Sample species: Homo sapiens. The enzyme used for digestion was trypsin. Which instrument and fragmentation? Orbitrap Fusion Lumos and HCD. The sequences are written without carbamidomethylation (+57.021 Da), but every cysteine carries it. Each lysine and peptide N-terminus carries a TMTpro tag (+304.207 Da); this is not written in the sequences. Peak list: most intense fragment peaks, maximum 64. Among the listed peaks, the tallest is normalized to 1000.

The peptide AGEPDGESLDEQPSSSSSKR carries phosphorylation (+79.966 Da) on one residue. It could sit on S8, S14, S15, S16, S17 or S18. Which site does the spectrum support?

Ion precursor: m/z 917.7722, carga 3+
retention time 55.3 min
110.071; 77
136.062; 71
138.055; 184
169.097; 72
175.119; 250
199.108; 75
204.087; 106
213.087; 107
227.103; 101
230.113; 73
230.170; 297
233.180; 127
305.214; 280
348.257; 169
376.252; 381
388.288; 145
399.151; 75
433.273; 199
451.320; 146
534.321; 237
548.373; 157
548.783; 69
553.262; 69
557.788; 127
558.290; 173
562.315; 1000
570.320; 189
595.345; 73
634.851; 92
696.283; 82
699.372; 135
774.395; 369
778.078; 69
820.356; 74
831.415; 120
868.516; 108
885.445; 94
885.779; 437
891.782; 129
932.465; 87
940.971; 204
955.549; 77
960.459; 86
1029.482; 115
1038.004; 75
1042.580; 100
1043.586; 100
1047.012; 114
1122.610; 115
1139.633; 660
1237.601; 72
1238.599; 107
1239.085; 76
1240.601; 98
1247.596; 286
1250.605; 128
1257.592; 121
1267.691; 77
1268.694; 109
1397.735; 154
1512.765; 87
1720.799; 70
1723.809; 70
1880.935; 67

The modification must be on S8, not on S14, to fit y8++ at 570.320, y7+ at 1042.580 and y8+ at 1139.633. ion(s): y8++ at 570.320, y7+ at 1042.580 and y8+ at 1139.633 | fits: S8 | does not fit: S15. Ion evidence (y8++ at 570.320, y5+ at 868.516 and y8+ at 1139.633) fits S8, not S16. The peptide is AGEPDGES[+79.9663]LDEQPSSSSSKR; the site is S8.

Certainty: almost certain
Identified fragments: 175.119 (y1+), 199.108 (internal-EP-CO), 213.087 (internal-PD), 227.103 (internal-EP), 305.214 (tag ion), 348.257 (a1+), 376.252 (b1+), 399.151 (internal-GEPD), 433.273 (b2+), 534.321 (a3+), 562.315 (b3+), 570.320 (y8++), 774.395 (b5+), 831.415 (b6+), 868.516 (y5+), 932.465 (a7+), 955.549 (y6+), 960.459 (b7+), 1029.482 (b8-H3PO4+), 1042.580 (y7+), 1043.586 (y7+ isotope), 1122.610 (y8-NH3+), 1139.633 (y8+), 1257.592 (b10-H3PO4+), 1267.691 (y9+), 1268.694 (y9+ isotope)